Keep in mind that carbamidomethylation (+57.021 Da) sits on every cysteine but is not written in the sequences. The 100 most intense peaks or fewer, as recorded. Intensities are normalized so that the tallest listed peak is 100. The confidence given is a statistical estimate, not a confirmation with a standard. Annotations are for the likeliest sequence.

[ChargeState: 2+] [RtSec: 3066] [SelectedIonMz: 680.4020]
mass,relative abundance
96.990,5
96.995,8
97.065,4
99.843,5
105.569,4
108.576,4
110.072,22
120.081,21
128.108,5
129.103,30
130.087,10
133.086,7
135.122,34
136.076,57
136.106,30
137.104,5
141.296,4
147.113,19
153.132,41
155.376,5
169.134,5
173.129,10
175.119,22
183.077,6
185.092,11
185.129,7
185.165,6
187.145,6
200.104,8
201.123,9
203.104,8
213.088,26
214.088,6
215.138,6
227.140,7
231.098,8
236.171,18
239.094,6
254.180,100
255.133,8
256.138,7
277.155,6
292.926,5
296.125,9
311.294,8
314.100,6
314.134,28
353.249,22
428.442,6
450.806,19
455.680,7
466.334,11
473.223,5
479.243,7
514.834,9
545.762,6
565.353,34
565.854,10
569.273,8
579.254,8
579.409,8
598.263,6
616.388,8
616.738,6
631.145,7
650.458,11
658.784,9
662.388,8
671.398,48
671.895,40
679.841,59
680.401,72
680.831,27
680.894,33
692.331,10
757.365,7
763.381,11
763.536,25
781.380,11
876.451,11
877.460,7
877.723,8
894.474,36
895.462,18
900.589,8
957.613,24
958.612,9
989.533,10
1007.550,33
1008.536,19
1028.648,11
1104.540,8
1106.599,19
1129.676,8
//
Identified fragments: y1 +K(+6) 153.132 | y2 +T 254.180 | y3 +V 353.249 | y4 +L 466.334 | y5 +L 579.409 | y6 +A 650.458 | y7 +L 763.536 | y8 +H 900.589 | y8++ 450.806 | y9 +G 957.613 | y10 +A 1028.648 | y10++ 514.834 | y11++ +T 565.353 | b2 +ET 231.098 | b8 781.380 | b9 +L 894.474 | b10 +L 1007.550 | b11 +V 1106.599 | y1-H2O 135.122 | y1-NH3 136.106 | y2-H2O 236.171 | b2-H2O 213.088 | b3-H2O 314.134 | b6-H2O 579.254 | b7-H2O 692.331 | b8-H2O 763.381 | b9-H2O 876.451 | b10-H2O 989.533 | a2 203.104 | prec-H2O++ 671.398 | prec++ 680.401 | int. VT-CO 173.129 | int. LA 185.129 | int. VT 201.123 | H immonium 110.072 | y11++ 13C 565.854 | prec-H2O++ 13C 671.895 | b9-H2O 13C 877.460 | y9 13C 958.612
Leading candidate: ETTAGHLALLVTK(+6) - secure
Modifications: a heavy SILAC label on K13; Calculated mass: 1358.7865 Da; Bonds covered: 11 of 12; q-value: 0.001; Protein match: Solute carrier family 12 member 5 (Slc12a5, Q91V14); Position in protein: 820-832; Observed mass: 1358.789 Da; Residues whose order the peaks leave open: E1-T2

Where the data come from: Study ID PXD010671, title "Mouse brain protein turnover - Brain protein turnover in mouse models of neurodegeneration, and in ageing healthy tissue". Taxonomy: Mus musculus. The sample: medium: heavy lysine (13C6-lysine) diet. Digest: trypsin. Instrument = Q Exactive; fragmentation = HCD.